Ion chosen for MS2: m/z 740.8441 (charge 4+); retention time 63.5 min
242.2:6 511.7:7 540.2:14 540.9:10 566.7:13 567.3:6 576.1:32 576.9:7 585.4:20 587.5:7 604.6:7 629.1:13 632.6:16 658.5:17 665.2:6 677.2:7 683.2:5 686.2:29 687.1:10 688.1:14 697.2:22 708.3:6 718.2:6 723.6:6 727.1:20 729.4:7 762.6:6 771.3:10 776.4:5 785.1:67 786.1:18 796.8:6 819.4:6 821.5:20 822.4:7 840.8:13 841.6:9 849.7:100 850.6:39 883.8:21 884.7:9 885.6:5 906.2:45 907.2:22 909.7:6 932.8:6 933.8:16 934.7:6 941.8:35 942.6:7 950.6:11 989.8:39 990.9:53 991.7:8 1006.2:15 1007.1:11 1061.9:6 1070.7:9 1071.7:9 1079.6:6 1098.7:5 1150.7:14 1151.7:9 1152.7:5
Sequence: REATEAYEEALEVVNSFHNWGESHR, probability 0.99
Molecular formula: C128H186N38O44
Theoretical neutral mass: 2959.3485 Da
Matched intensity: 53%
Bond coverage: 12 of 24
Protein's organism: Trypanosoma brucei
Annotation: 567.3 y5-18, 576.1 b10^2, 585.4 y5, 587.5 b5, 604.6 y15^3, 629.1 y10^2, 632.6 b11^2, 658.5 b6, 686.2 y11^2, 688.1 b12-18^2, 697.2 b12^2, 771.3 y6, 785.1 y13^2, 821.5 b7, 822.4 b7 isotope, 849.7 y14^2, 906.2 y15^2, 941.8 y16^2, 950.6 b8, 1006.2 y17^2, 1070.7 y18^2, 1079.6 b9, 1150.7 b10, 1151.7 b10 isotope

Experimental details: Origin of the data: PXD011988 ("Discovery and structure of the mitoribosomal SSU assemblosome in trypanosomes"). The analysed material came from Trypanosoma brucei brucei TREU927. Experimental condition: strain: TREU927; material: affinity-purified mitoribosomal small subunit assembly intermediate. The proteins underwent trypsin digestion. Acquisition was done on LTQ Orbitrap Elite. Fragment m/z values are accurate only to about 0.5.